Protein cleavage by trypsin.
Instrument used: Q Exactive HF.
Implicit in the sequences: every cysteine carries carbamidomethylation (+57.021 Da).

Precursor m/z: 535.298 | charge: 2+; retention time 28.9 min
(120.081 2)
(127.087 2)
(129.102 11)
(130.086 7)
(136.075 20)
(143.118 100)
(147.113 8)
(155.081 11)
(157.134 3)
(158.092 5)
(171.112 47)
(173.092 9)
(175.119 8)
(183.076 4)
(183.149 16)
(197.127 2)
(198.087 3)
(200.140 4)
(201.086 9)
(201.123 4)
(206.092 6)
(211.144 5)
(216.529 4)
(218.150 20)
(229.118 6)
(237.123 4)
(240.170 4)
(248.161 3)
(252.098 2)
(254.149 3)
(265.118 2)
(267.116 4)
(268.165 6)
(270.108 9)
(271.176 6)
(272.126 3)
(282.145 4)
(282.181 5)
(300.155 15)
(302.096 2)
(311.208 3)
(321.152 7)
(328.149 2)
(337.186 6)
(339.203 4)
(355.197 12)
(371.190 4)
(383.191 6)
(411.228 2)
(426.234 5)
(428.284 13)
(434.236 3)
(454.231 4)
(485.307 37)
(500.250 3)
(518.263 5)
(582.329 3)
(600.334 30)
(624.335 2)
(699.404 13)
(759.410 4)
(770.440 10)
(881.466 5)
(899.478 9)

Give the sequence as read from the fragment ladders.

Precursor m/z 535.298 at 2+ works out to 1068.581 Da neutral mass.

Reading from the C-terminal end, the y series starts at water plus a proton (19.018):
y1 147.113: +128.095 = K
y2 218.150: +71.037 = A
y4 428.284: +210.134 = a gap that fits L/I + P (order open)
y5 485.307: +57.023 = G
y6 600.334: +115.027 = tentatively D
y7 699.404: +99.070 = V
y8 770.440: +71.036 = A
y9 899.478: +129.038 = E
Delta (MH+ - last y): 170.11 = a gap that fits A + V, or G + L/I (order open)

b ions in order from the N-terminus, measured from a proton (1.007):
b2 171.112: +170.105 = a gap that fits A + V, or G + L/I (order open)
b3 300.155: +129.043 = E
b4 371.190: +71.035 = A

Partial sequence: {170.105}EAV{115.027}G{210.134}AK.

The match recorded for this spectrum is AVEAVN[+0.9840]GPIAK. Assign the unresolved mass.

170.105 = AV (calculated 170.106)
115.027 = N[+0.9840] (calculated 115.027)
210.134 = PI (calculated 210.137)
Its calculated mass is 1068.582 Da, and the precursor gives 1068.581.

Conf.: 0.99
Peaks accounted for:
* 127.087 = GP-CO internal
* 129.102 = y1-H2O+
* 130.086 = y1-NH3+
* 143.118 = a2+
* 147.113 = y1+
* 155.081 = GP internal
* 171.112 = b2+
* 173.092 = EA-CO internal
* 183.076 = EA-H2O internal
* 183.149 = PI-CO internal
* 200.140 = y2-H2O+
* 201.086 = EA internal
* 201.123 = y2-NH3+
* 211.144 = PI internal
* 218.150 = y2+
* 229.118 = VE internal
* 268.165 = GPI internal
* 270.108 = N[+0.9840]GP internal
* 272.126 = VN[+0.9840]G internal
* 282.145 = b3-H2O+
* 282.181 = PIA internal
* 300.155 = b3+
* 339.203 = GPIA internal
* 371.190 = b4+
* 383.191 = N[+0.9840]GPI internal
* 428.284 = y4+
* 485.307 = y5+
* 600.334 = y6+
* 699.404 = y7+
* 770.440 = y8+
* 881.466 = y9-H2O+
* 899.478 = y9+